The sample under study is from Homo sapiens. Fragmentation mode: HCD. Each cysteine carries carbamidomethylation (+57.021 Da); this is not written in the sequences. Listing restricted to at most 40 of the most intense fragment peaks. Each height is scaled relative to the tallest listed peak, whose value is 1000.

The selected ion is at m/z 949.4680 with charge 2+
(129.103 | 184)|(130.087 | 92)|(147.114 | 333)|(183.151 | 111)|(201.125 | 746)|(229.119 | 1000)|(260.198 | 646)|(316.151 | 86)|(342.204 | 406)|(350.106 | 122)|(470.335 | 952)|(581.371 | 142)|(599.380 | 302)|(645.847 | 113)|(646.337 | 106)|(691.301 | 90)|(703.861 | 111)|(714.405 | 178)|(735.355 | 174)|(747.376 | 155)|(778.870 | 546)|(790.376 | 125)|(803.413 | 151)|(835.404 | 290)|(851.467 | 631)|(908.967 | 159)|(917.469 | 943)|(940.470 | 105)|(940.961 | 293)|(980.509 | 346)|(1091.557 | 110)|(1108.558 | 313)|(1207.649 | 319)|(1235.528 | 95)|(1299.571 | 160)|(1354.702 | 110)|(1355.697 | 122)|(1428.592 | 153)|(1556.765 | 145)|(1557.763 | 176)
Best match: DLLSDM[Oxidation]VQEHDEPILK, 0.99
Modifications: oxidation on M6
Chemical formula: C81H132N20O30S
Calculated mass: 1896.9139 Da
Explained intensity: 87%
Bonds covered: 12 of 15
From protein: Nucleosome assembly protein 1-like 1 (NAP1L1, P55209)
Residues: 179-194
Organism: Homo sapiens
Neutral mass: 1896.921 Da
Order not shown by the fragments: D1-L2, D5-M6, P13-I14
Marked peaks: 229.119 b2 | 470.335 y4 | 917.469 prec-CH4SO++ | 201.125 a2 | 260.198 y2 | 851.467 y7 | 778.870 y13++ | 342.204 b3 | 980.509 y8 | 147.114 y1 | 1207.649 y10 | 1108.558 y9 | 599.380 y5 | 940.961 prec-NH3++ | 835.404 y14++ | 129.103 y1-H2O | 714.405 y6 | 735.355 y12++ | 1299.571 b11 | 1428.592 b12 | 803.413 y14-CH4SO++ | 581.371 y5-H2O | 790.376 b7 | 350.106 int. SDM[Oxidation] | 940.470 prec-H2O++ | 130.087 y1-NH3 | 691.301 b6 | 316.151 int. LSD